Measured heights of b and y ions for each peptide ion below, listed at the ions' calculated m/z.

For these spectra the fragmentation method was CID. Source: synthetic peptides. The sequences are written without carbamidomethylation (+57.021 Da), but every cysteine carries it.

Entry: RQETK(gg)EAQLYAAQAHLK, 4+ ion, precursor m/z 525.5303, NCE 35
199.132/60 = y(3)++
223.134/20 = y(6)+++
234.650/60 = y(4)++
258.132/60 = b(4)++
260.197/60 = y(2)
285.167/80 = b(2)
298.679/10 = y(5)++
301.168/20 = y(8)+++
334.198/140 = y(6)++
338.863/20 = y(9)+++
362.516/20 = b(8)+++
369.716/140 = y(7)++
379.201/130 = b(5)++
381.549/20 = y(10)+++
397.256/110 = y(3)
400.211/60 = b(9)+++
405.228/30 = y(11)+++
414.210/250 = b(3)
443.723/150 = b(6)++
448.242/40 = y(12)+++
451.248/250 = y(8)++
454.565/110 = b(10)+++
468.293/370 = y(4)
478.244/50 = b(11)+++
479.241/170 = b(7)++
501.923/150 = b(12)+++
507.790/430 = y(9)++
515.257/300 = b(4)
528.955/10 = y(13)+++
543.270/180 = b(8)++
544.609/10 = b(13)+++
562.637/200 = y(14)+++
568.288/40 = b(14)+++
571.819/170 = y(10)++
596.352/270 = y(5)
599.812/1000 = b(9)++
605.651/70 = y(15)+++
607.338/700 = y(11)++
613.975/320 = b(15)+++
648.338/90 = y(16)+++
651.669/160 = b(16)+++
667.389/490 = y(6)
671.859/410 = y(12)++
681.344/330 = b(10)++
716.863/450 = b(11)++
738.426/500 = y(7)
752.381/100 = b(12)++
757.395/40 = b(5)
792.928/150 = y(13)++
816.410/30 = b(13)++
843.452/20 = y(14)++
851.929/40 = b(14)++
886.438/40 = b(6)
901.489/100 = y(8)
920.458/10 = b(15)++
957.475/20 = b(7)
1014.573/20 = y(9)

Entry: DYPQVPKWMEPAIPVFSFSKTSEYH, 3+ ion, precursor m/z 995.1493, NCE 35
319.140/50 = y(2)
426.198/10 = y(7)++
448.183/20 = y(3)
499.733/30 = y(8)++
504.209/50 = b(4)
507.756/20 = b(8)++
535.215/20 = y(4)
543.249/60 = y(9)++
603.277/190 = b(5)
616.783/100 = y(10)++
636.262/60 = y(5)
637.797/80 = b(10)++
666.317/20 = y(11)++
686.324/40 = b(11)++
700.330/20 = b(6)
714.843/790 = y(12)++
721.842/90 = b(12)++
764.357/70 = y(6)
771.385/120 = y(13)++
778.384/90 = b(13)++
806.904/20 = y(14)++
828.425/20 = b(7)
851.389/180 = y(7)
855.430/190 = y(15)++
876.445/30 = b(15)++
919.952/40 = y(16)++
949.979/90 = b(16)++
985.472/150 = y(17)++
998.458/20 = y(8)
1014.504/20 = b(8)
1078.511/70 = y(18)++
1085.490/190 = y(9)
1110.545/80 = b(19)++
1142.559/20 = y(19)++
1145.545/60 = b(9)
1174.593/10 = b(20)++
1191.085/1000 = y(20)++
1225.117/20 = b(21)++
1232.558/220 = y(10)
1240.620/120 = y(21)++
1268.633/20 = b(22)++
1274.587/230 = b(10)
1304.649/30 = y(22)++
1331.627/60 = y(11)
1333.154/100 = b(23)++
1371.640/20 = b(11)
1414.686/70 = b(24)++
1428.679/790 = y(12)
1434.707/10 = y(24)++
1442.677/130 = b(12)
1541.763/10 = y(13)
1555.761/330 = b(13)
1709.853/20 = y(15)
1751.883/20 = b(15)

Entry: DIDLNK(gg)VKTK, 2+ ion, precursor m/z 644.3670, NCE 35
229.118/140 = b(2)
248.160/230 = y(2)
344.145/360 = b(3)
359.235/30 = y(5)++
376.255/200 = y(3)
407.209/20 = b(6)++
416.256/80 = y(6)++
457.229/130 = b(4)
472.798/600 = y(7)++
475.324/250 = y(4)
520.790/70 = b(8)++
530.311/770 = y(8)++
571.272/90 = b(5)
586.854/1000 = y(9)++
717.462/270 = y(5)
813.410/150 = b(6)
831.505/540 = y(6)
912.479/210 = b(7)
944.589/170 = y(7)
1040.573/100 = b(8)
1059.616/290 = y(8)
1141.621/100 = b(9)

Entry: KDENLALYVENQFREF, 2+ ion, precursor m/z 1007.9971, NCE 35
373.172/20 = b(3)
451.230/80 = y(3)
487.215/30 = b(4)
523.779/30 = b(9)++
534.759/20 = y(8)++
598.298/120 = y(4)
600.299/100 = b(5)
616.291/20 = y(9)++
671.336/150 = b(6)
672.833/20 = y(10)++
708.351/50 = y(11)++
709.352/80 = b(12)++
726.357/100 = y(5)
784.420/260 = b(7)
821.915/20 = y(13)++
840.400/400 = y(6)
860.936/220 = b(14)++
886.436/10 = y(14)++
925.458/420 = b(15)++
943.950/40 = y(15)++
947.483/240 = b(8)
969.442/550 = y(7)
1046.552/170 = b(9)
1068.511/610 = y(8)
1175.594/130 = b(10)
1231.574/1000 = y(9)
1289.637/40 = b(11)
1344.658/580 = y(10)
1415.695/500 = y(11)
1417.696/70 = b(12)
1528.779/80 = y(12)
1564.764/40 = b(13)
1642.822/70 = y(13)
1771.865/80 = y(14)
1886.892/60 = y(15)

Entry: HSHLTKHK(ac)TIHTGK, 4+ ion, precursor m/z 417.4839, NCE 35
147.113/50 = y(1)
159.085/20 = b(4)+++
181.582/70 = b(3)++
185.780/40 = y(5)+++
204.134/60 = y(2)
221.624/90 = y(4)++
225.098/180 = b(2)
238.124/30 = b(4)++
278.166/20 = y(5)++
288.648/100 = b(5)++
305.182/240 = y(3)
321.851/660 = y(8)+++
328.690/60 = y(6)++
337.854/140 = b(8)+++
352.696/130 = b(6)++
362.157/230 = b(3)
364.549/100 = y(9)+++
371.537/180 = b(9)+++
398.231/190 = y(10)+++
421.225/30 = b(7)++
435.926/370 = y(11)+++
442.241/230 = y(4)
454.918/540 = b(11)+++
475.241/180 = b(4)
481.612/120 = y(12)+++
482.272/1000 = y(8)++
488.600/120 = b(12)+++
506.278/30 = b(8)++
507.608/940 = b(13)+++
510.623/380 = y(13)+++
546.320/120 = y(9)++
555.325/110 = y(5)
556.802/80 = b(9)++
576.289/80 = b(5)
596.844/370 = y(10)++
613.344/120 = b(10)++
653.385/170 = y(11)++
656.373/120 = y(6)
681.873/30 = b(11)++
704.384/90 = b(6)
826.478/40 = y(7)
963.537/30 = y(8)

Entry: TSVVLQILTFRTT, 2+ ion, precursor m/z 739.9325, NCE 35
221.113/56 = y(2)
288.155/14 = b(3)
369.711/14 = y(6)++
377.214/167 = y(3)
387.224/28 = b(4)
426.253/28 = y(7)++
490.282/14 = y(8)++
500.308/125 = b(5)
524.283/208 = y(4)
546.824/28 = y(9)++
596.358/69 = y(10)++
625.330/292 = y(5)
628.366/83 = b(6)
629.880/486 = b(11)++
645.893/83 = y(11)++
680.403/1000 = b(12)++
689.409/181 = y(12)++
851.499/56 = y(7)
854.535/139 = b(8)
955.582/111 = b(9)
979.557/83 = y(8)
1092.641/56 = y(9)
1102.651/83 = b(10)
1191.710/56 = y(10)
1258.752/139 = b(11)

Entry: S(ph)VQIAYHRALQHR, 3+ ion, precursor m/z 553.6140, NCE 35
175.119/30 = y(1)
267.074/20 = b(2)
390.733/70 = y(6)++
395.133/110 = b(3)
440.236/40 = y(3)
459.262/510 = y(7)++
508.217/70 = b(4)
518.242/40 = b(8)++
540.794/200 = y(8)++
576.313/480 = y(9)++
579.254/10 = b(5)
610.303/30 = b(10)++
624.358/50 = y(5)
632.855/1000 = y(10)++
674.332/20 = b(11)++
696.884/370 = y(11)++
742.317/30 = b(6)
746.418/20 = y(12)++

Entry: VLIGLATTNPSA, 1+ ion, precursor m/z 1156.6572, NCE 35
383.265/10 = b(4)
388.183/20 = y(4)
496.349/40 = b(5)
567.386/120 = b(6)
590.278/60 = y(6)
661.315/70 = y(7)
668.434/130 = b(7)
769.482/150 = b(8)
774.399/20 = y(8)
831.421/100 = y(9)
883.525/1000 = b(9)
944.505/100 = y(10)
980.578/80 = b(10)
1067.609/400 = b(11)

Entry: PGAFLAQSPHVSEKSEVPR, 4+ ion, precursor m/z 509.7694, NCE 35
155.081/80 = b(2)
175.119/30 = y(1)
226.119/190 = b(3)
272.172/130 = y(2)
294.161/120 = y(5)++
311.166/10 = y(8)+++
344.189/30 = y(9)+++
358.208/60 = y(6)++
371.240/260 = y(3)
373.187/210 = b(4)
389.875/170 = y(10)+++
422.226/340 = y(11)+++
422.730/40 = y(7)++
451.237/180 = y(12)+++
466.246/200 = y(8)++
483.921/80 = b(14)+++
486.271/370 = b(5)
493.923/140 = y(13)+++
500.283/640 = y(4)
503.759/270 = b(10)++
515.780/40 = y(9)++
517.602/120 = y(14)+++
553.293/60 = b(11)++
555.297/510 = y(15)+++
555.946/220 = b(16)+++
557.308/230 = b(6)
584.309/310 = y(10)++
587.315/380 = y(5)
588.969/60 = b(17)+++
596.809/80 = b(12)++
604.320/700 = y(16)+++
621.320/40 = b(18)+++
627.999/320 = y(17)+++
632.836/1000 = y(11)++
647.006/370 = y(18)+++
661.330/250 = b(13)++
676.352/840 = y(12)++
685.367/120 = b(7)
715.410/50 = y(6)
725.378/420 = b(14)++
740.381/470 = y(13)++
768.894/20 = b(15)++
772.399/40 = b(8)
775.900/870 = y(14)++
832.442/300 = y(15)++
833.415/100 = b(16)++
844.452/20 = y(7)
869.452/10 = b(9)
905.976/30 = y(16)++
931.484/30 = y(8)
1030.553/20 = y(9)
1105.579/20 = b(11)

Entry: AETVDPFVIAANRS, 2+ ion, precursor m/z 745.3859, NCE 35
262.151/30 = y(2)
302.135/50 = b(3)
376.194/100 = y(3)
401.203/60 = b(4)
447.231/220 = y(4)
487.775/50 = y(9)++
516.230/230 = b(5)
518.268/580 = y(5)
545.288/140 = y(10)++
594.822/30 = y(11)++
613.283/40 = b(6)
631.352/490 = y(6)
645.346/240 = y(12)++
692.865/270 = b(13)++
709.867/60 = y(13)++
730.421/80 = y(7)
760.351/60 = b(7)
859.420/240 = b(8)
877.489/40 = y(8)
972.504/240 = b(9)
974.542/1000 = y(9)
1043.541/80 = b(10)
1089.569/580 = y(10)
1114.578/40 = b(11)
1188.637/90 = y(11)
1228.621/30 = b(12)
1289.685/60 = y(12)